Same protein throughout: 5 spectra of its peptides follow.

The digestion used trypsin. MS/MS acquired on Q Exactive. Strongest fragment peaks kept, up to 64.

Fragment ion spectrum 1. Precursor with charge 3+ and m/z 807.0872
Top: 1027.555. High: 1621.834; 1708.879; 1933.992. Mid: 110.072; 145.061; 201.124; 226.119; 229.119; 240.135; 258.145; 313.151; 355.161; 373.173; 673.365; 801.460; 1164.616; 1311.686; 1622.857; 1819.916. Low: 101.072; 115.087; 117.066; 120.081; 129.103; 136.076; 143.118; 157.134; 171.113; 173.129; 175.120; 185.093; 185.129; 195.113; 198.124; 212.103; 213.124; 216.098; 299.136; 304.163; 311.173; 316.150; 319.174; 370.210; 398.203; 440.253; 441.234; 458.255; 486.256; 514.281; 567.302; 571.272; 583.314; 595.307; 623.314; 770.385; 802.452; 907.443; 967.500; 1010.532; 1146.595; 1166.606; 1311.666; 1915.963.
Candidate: GSLDLPQSPNVFHPEKPSAVGSR [firm]
Explained peaks: y10 1027.555, y18 1933.992, y16 1708.879, b4 373.173, y7 673.365, y11 1164.616, y12 1311.686, b3-H2O 240.135, internal LD 229.119, internal PQ 226.119, internal SL 201.124, internal PQS 313.151, y17-NH3 1819.916, immonium H 110.072, y8 801.460, b4-H2O 355.161, b2 145.061, b3 258.145, y1 175.120, internal PN 212.103, y18^2 967.500, internal PNV 311.173, y10-NH3 1010.532, internal SL-CO 173.129, y10^2 514.281, immonium F 120.081, internal SLD 316.150, internal SPNV 398.203, a2 117.066, internal PQ-CO 198.124, internal AV 171.113, y11-H2O 1146.595, b5 486.256, y3 319.174, internal AV-CO 143.118, immonium Q 101.072, internal SP 185.093, internal QS 216.098, internal SPN 299.136, b6 583.314, internal PQSPNV 623.314

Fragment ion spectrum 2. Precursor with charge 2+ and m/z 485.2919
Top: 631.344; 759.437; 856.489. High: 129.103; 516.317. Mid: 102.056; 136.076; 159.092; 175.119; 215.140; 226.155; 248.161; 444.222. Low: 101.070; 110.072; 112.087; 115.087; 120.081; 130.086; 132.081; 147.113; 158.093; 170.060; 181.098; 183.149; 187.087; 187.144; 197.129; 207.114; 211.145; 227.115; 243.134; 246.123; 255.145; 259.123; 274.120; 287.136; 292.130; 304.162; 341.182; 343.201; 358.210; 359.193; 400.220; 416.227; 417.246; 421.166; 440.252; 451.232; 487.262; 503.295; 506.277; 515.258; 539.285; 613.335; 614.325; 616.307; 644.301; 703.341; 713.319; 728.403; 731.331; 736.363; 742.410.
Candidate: LPKDVLER [firm]
Explained peaks: y5 631.344, y6 759.437, y7 856.489, y4 516.317, y1 175.119, internal PK 226.155, immonium E 102.056, internal LE-CO 215.140, y3 417.246, y6-NH3 742.410, a2 183.149, internal PKD 341.182, b2 211.145, y1-NH3 158.093, y2-NH3 287.136, y5-H2O 613.335, y2 304.162, internal LE 243.134, immonium R-NH3 112.087, internal PKDV 440.252, y3-NH3 400.220, internal KDV 343.201

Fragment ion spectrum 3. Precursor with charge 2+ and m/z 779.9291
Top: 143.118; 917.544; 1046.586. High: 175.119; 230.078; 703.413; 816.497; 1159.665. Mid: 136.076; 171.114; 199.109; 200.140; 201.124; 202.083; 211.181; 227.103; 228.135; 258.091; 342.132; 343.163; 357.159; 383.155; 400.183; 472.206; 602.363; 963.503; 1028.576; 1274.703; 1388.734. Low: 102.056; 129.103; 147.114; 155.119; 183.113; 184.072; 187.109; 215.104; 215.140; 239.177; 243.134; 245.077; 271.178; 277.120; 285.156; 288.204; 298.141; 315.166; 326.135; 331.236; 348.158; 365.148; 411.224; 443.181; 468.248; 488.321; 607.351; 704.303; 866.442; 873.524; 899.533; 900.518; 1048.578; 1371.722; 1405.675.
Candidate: GINDLETLTNSLLR [firm]
Explained peaks: y9 1046.586, y8 917.544, a2 143.118, y6 703.413, y10 1159.665, y7 816.497, internal ND 230.078, y1 175.119, internal IN-CO 200.140, b2 171.114, y11 1274.703, y9-H2O 1028.576, internal IND 343.163, b4 400.183, y5 602.363, internal IN 228.135, y12 1388.734, internal NDLE 472.206, internal NS 202.083, b4-NH3 383.155, internal SL 201.124, b3 285.156, internal SL-H2O 183.113, y4 488.321, y2 288.204, internal TL 215.140, internal LE 243.134, y8-NH3 900.518, internal NSL 315.166, y2-NH3 271.178, internal NS-H2O 184.072, immonium E 102.056, y8-H2O 899.533, y12-NH3 1371.722

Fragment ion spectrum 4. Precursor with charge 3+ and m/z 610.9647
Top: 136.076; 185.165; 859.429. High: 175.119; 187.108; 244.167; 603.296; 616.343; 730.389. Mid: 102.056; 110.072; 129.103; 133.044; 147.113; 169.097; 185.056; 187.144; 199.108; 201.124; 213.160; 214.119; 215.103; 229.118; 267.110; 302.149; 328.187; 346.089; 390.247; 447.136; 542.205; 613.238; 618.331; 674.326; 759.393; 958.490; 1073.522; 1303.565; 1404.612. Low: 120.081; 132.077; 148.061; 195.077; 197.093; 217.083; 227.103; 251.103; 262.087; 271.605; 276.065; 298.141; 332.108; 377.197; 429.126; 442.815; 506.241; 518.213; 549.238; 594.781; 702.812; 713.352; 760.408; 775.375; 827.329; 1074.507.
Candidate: VLDVTDDDVENPESKR [firm]
Explained peaks: a2 185.165, y7 859.429, y5 616.343, y1 175.119, y6 730.389, b2 213.160, y8 958.490, b3 328.187, internal DDD 346.089, y11 1303.565, y9 1073.522, internal TDDD 447.136, y3 390.247, immonium E 102.056, y12 1404.612, y10^2 594.781, internal TDD 332.108, y12^2 702.812, y6-NH3 713.352

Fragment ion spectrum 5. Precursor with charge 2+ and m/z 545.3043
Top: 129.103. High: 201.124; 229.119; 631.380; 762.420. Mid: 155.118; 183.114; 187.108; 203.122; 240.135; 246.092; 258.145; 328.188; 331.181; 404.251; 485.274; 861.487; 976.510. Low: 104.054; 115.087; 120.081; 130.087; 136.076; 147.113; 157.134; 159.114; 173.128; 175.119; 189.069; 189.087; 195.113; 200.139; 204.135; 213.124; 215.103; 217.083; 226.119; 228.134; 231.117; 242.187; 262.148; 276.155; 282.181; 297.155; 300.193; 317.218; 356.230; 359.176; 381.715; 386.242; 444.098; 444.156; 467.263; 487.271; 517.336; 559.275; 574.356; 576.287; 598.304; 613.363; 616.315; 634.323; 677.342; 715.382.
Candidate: LDVMGGLKEK [firm]
Explained peaks: y1-H2O 129.103, y7 762.420, b2 229.119, y6 631.380, a2 201.124, y3 404.251, y8 861.487, y9 976.510, internal DV-CO 187.108, internal VM-CO 203.122, internal MGG 246.092, b3 328.188, y2-H2O 258.145, immonium M 104.054, y5 574.356, y2 276.155, y1 147.113, y1-NH3 130.087, internal LK 242.187, internal MGGL 359.176, internal GGL 228.134, internal DV 215.103, y4 517.336, internal MG 189.069, internal GGLK 356.230, y3-H2O 386.242, y7^2 381.715, y6-H2O 613.363, a3 300.193, internal VM 231.117

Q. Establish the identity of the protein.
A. Cytoplasmic filament protein A (HMPREF9195_01618, A0AA87TEN0, Treponema medium).

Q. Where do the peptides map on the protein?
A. GSLDLPQSPNVFHPEKPSAVGSR (2-24), LPKDVLER (57-64), LDVMGGLKEK (65-74), GINDLETLTNSLLR (158-171), VLDVTDDDVENPESKR (276-291).

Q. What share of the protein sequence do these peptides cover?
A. The coverage comes to 71 of 680 residues, or 10%.